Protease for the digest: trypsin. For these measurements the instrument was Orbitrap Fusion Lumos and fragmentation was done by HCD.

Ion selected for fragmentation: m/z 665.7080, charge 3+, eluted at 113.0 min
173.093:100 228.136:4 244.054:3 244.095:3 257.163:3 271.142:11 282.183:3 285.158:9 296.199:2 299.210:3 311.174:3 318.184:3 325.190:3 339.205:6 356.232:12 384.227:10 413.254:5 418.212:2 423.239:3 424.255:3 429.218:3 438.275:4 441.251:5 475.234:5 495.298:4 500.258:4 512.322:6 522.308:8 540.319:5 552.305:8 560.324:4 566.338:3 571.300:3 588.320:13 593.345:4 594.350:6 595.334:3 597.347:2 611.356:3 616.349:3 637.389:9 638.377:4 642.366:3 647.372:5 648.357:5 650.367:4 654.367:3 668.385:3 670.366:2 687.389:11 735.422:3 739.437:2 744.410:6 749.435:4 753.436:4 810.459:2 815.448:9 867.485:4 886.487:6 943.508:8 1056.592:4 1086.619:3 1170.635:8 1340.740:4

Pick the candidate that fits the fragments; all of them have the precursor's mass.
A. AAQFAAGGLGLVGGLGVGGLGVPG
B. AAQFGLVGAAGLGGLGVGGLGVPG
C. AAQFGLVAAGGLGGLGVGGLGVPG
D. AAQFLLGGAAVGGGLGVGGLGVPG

Option B: AAQFGLVGAAGLGGLGVGGLGVPG. Matched b and y ions: 6 for A, 13 for B, 11 for C and 6 for D.

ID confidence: high
Peaks accounted for: y2 173.093, b6 588.320, b7 687.389, b3 271.142, b9 815.448, int(GLGG) 285.158, b11 943.508, b14 1170.635, b8 744.410, b10 886.487, b5 475.234, b16 1340.740, int(VGA) 228.136, b12 1056.592, a6 560.324, int(FGL) 318.184, y4-H2O 311.174, b4 418.212, b7-NH3 670.366